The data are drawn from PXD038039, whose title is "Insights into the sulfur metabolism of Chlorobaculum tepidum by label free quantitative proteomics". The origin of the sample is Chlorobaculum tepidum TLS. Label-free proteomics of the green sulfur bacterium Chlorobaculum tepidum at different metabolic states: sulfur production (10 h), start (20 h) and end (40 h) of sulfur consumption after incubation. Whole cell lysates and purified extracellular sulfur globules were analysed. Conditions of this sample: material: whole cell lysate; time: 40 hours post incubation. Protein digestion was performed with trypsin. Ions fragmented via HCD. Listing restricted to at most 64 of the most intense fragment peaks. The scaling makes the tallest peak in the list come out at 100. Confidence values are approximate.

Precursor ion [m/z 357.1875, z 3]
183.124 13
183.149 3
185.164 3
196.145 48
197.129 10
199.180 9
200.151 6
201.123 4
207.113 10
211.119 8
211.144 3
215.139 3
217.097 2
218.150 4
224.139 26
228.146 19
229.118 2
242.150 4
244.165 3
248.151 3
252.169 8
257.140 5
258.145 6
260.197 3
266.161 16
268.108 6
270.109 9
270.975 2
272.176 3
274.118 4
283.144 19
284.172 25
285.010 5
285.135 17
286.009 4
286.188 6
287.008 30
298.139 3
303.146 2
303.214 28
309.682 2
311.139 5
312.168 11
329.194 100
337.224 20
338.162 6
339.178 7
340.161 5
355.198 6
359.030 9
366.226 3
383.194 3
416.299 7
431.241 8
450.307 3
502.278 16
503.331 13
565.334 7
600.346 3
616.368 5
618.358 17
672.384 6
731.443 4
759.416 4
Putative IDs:
1) YFSGIAFHK - 90%
Modifications: none
Elemental formula: C53H72N12O12
Monoisotopic mass: 1068.5393 Da
Precursor error: +1.3 ppm
Backbone bonds with an ion: 5 of 8
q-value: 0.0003
Precursor neutral mass: 1068.541 Da
Order taken from the database: Y1-F2, G4-I5, H8-K9
Ions assigned:
183.124 13 unassigned
183.149 3 unassigned
185.164 3 unassigned
196.145 48 unassigned
197.129 10 unassigned
199.180 9 unassigned
200.151 6 unassigned
201.123 4 unassigned
207.113 10 unassigned
211.119 8 unassigned
211.144 3 unassigned
215.139 3 unassigned
217.097 2 unassigned
218.150 4 unassigned
224.139 26 unassigned
228.146 19 unassigned
229.118 2 unassigned
242.150 4 unassigned
244.165 3 unassigned
248.151 3 unassigned
252.169 8 unassigned
257.140 5 unassigned
258.145 6 unassigned
260.197 3 unassigned
266.161 16 y2-H2O
268.108 6 unassigned
270.109 9 unassigned
270.975 2 unassigned
272.176 3 unassigned
274.118 4 unassigned
283.144 19 a2
284.172 25 y2
285.010 5 unassigned
285.135 17 unassigned
286.009 4 unassigned
286.188 6 unassigned
287.008 30 unassigned
298.139 3 unassigned
303.146 2 unassigned
303.214 28 unassigned
309.682 2 unassigned
311.139 5 b2
312.168 11 unassigned
329.194 100 unassigned
337.224 20 unassigned
338.162 6 unassigned
339.178 7 unassigned
340.161 5 unassigned
355.198 6 unassigned
359.030 9 unassigned
366.226 3 unassigned
383.194 3 unassigned
416.299 7 unassigned
431.241 8 y3
450.307 3 unassigned
502.278 16 y4
503.331 13 unassigned
565.334 7 unassigned
600.346 3 unassigned
616.368 5 unassigned
618.358 17 unassigned
672.384 6 y6
731.443 4 unassigned
759.416 4 y7